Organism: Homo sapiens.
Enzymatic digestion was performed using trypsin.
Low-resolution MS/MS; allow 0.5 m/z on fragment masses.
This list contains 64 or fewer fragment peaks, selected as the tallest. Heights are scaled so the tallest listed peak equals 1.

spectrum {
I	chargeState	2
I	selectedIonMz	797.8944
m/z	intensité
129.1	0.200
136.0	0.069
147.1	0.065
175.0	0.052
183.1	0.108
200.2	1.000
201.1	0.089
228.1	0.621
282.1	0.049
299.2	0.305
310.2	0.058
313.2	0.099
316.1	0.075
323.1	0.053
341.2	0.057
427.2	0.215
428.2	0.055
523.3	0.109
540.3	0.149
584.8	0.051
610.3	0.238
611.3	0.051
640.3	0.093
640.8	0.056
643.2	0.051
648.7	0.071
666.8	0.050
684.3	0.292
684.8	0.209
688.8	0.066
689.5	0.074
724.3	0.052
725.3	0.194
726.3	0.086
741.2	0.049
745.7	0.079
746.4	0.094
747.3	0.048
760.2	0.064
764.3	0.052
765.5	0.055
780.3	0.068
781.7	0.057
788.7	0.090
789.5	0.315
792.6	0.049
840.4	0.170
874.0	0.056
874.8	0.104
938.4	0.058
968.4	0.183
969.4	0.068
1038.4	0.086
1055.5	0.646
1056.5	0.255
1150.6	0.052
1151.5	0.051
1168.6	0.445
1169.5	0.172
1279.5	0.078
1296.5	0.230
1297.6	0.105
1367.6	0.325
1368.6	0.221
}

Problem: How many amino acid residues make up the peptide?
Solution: 14 residues long.

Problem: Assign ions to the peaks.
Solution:
ion	m/z
a2+	200.2
y9+	1055.5
b2+	228.1
y10+	1168.6
y12+	1367.6
b3+	299.2
y12++	684.3
y9+ iso1	1056.5
y5+ or b6-NH3+	610.3
y11+	1296.5
y12+ iso1	1368.6
b4+	427.2
y1-H2O+	129.1
y6+	725.3
y8+	968.4
y10+ iso1	1169.5
y7+	840.4
b5+	540.3
y4+ or b5-NH3+	523.3
y11+ iso1	1297.6
p-H2O++	788.7
y6+ iso1	726.3
y9-NH3+	1038.4
y11-NH3+	1279.5
Imm-Y	136.0
y8+ iso1	969.4
y1+	147.1
y2+	310.2
b4+ iso1	428.2
y10-H2O+	1150.6
y10++	584.8
b3-NH3+	282.1

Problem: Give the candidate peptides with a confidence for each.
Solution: NIAQLSQDDSGRYK (confidence 99%)

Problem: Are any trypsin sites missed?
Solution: The sequence shows 1: after R12.

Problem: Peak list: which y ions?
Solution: y1, y2, y6, y7, y8, y9, y10, y11 and y12.

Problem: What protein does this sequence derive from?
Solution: Polymeric immunoglobulin receptor (PIGR, P01833), residues 96 to 109.

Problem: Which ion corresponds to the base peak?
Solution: The peak at m/z 200.2 is the ion a2+, which here means the first 2 residues (NI), charge 1+, minus CO.